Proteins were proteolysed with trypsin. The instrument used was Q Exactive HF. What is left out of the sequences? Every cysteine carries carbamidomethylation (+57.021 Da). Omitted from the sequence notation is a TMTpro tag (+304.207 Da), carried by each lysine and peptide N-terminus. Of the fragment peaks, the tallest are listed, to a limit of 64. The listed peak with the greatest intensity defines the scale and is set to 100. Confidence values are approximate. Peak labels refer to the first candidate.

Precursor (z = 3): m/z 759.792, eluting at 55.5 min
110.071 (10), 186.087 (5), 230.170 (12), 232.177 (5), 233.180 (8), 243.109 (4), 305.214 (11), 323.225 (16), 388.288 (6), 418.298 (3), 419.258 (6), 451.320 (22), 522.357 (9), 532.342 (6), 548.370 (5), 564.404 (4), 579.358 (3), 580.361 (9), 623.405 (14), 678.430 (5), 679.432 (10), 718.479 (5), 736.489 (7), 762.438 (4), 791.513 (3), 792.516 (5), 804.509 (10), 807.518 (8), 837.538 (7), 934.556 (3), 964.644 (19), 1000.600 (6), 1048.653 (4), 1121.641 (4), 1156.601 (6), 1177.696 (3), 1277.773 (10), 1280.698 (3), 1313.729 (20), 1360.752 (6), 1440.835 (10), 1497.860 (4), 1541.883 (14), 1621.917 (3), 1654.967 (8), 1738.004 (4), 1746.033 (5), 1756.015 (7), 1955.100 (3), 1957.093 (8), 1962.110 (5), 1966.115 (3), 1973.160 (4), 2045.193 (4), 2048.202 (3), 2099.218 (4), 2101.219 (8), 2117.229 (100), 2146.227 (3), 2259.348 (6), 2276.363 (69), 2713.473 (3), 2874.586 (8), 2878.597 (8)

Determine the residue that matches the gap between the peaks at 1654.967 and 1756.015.
The spacing of 101.048 matches threonine (T), whose residue mass is 101.048.

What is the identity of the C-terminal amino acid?
K = lysine.

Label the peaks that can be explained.
  305.214 intact tag
  419.258 b1
  451.320 y1
  522.357 y2
  532.342 b2
  623.405 y3
  718.479 y4-H2O
  736.489 y4
  762.438 b8-H2O++
  837.538 y5
  964.644 b3
  1000.600 y6
  1277.773 b6
  1313.729 y9
  1440.835 b7
  1541.883 b8
  1654.967 b9
  1738.004 b10-H2O
  1746.033 y10
  1756.015 b10

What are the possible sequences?
- NIKPSEYTLTAK | very strong

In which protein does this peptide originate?
Choline transporter-like protein 1 (Slc44a1, Q8VII6), residues 142 to 153.